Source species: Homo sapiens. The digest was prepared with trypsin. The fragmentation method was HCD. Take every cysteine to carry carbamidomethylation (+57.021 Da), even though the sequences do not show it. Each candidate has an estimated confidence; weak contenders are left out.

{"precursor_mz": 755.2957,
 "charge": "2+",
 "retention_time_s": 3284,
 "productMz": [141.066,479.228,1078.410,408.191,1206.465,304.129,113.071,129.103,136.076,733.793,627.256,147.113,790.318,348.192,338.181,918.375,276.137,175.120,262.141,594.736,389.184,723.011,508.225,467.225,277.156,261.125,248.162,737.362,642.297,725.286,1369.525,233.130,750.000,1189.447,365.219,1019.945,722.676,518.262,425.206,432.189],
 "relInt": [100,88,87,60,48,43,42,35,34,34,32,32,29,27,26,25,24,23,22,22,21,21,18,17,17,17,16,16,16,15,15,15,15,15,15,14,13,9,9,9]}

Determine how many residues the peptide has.
The peptide is 10 residues long.

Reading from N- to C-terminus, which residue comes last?
R, arginine.

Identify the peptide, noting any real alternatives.
[Carbamyl]-PYQCQYCEYR
Chance of being right: 0.99
Other contenders: none in contention

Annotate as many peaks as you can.
a1 (113.071), immonium Y (136.076), b1 (141.066), y1 (175.120), a2 (276.137), b2 (304.129), y2 (338.181), b3 (432.189), y3 (467.225), y8-H2O²⁺ (594.736), y4 (627.256), y5 (790.318), y6 (918.375), y7 (1078.410), y8-NH3 (1189.447), y8 (1206.465), y9 (1369.525)